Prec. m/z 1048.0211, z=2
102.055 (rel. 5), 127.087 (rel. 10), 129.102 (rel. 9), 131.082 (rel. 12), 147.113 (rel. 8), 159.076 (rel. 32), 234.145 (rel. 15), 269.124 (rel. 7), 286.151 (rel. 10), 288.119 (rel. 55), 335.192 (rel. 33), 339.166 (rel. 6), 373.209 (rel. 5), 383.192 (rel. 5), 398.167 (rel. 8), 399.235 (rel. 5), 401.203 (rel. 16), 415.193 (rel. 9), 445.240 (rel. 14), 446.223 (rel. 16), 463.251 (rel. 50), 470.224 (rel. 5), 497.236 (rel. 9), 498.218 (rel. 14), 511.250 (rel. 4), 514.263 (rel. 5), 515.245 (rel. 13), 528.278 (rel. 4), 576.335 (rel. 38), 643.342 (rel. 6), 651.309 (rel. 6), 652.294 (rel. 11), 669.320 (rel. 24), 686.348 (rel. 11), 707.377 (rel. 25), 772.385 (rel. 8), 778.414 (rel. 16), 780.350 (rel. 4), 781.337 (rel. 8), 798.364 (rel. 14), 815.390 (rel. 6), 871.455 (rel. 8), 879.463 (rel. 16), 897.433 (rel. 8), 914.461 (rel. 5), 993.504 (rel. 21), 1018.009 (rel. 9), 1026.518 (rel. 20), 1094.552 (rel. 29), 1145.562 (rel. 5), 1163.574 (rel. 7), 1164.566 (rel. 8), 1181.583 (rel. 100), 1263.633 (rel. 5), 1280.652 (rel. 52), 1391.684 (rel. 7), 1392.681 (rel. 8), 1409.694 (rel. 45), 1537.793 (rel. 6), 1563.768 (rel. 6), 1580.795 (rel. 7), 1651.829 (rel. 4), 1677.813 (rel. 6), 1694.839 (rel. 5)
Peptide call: SAELNK(carb)EVSTNTAMIQTSK
Conf.: 99%
Mods: carbamylation on K6
Monoisotopic mass: 2094.0263 Da
Precursor mass error: +0.6 ppm
Order not shown by the fragments: S1-A2
Explained peaks:
* 102.055 = imm(E)
* 129.102 = y1-H2O
* 131.082 = a2
* 147.113 = y1
* 159.076 = b2
* 234.145 = y2
* 286.151 = internal-NK(carb)
* 288.119 = b3
* 335.192 = y3
* 373.209 = a4
* 383.192 = b4-H2O
* 399.235 = internal-LNK(carb)
* 401.203 = b4
* 415.193 = internal-NK(carb)E
* 445.240 = y4-H2O
* 446.223 = y4-NH3
* 463.251 = y4
* 497.236 = b5-H2O
* 498.218 = b5-NH3
* 514.263 = internal-NK(carb)EV
* 515.245 = b5
* 528.278 = internal-ELNK(carb)
* 576.335 = y5
* 669.320 = b6-NH3
* 686.348 = b6
* 707.377 = y6
* 778.414 = y7
* 798.364 = b7-NH3
* 815.390 = b7
* 879.463 = y8
* 897.433 = b8-NH3
* 914.461 = b8
* 993.504 = y9
* 1094.552 = y10
* 1163.574 = y11-H2O
* 1164.566 = y11-NH3
* 1181.583 = y11
* 1263.633 = y12-NH3
* 1280.652 = y12
* 1391.684 = y13-H2O
* 1392.681 = y13-H2O isotope
* 1409.694 = y13
* 1563.768 = y14-NH3
* 1580.795 = y14
* 1677.813 = y15-NH3
* 1694.839 = y15

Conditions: The sample derives from Homo sapiens. Saliva proteomes were collected with cotton swabs from healthy donors at waking and after breakfast and tooth brushing. Single-run and basic reversed-phase fractionated measurements quantify human and bacterial proteins. The design supports comparing the waking state with the post-prandial state. Digestion protease: trypsin. The method of fragmentation was HCD.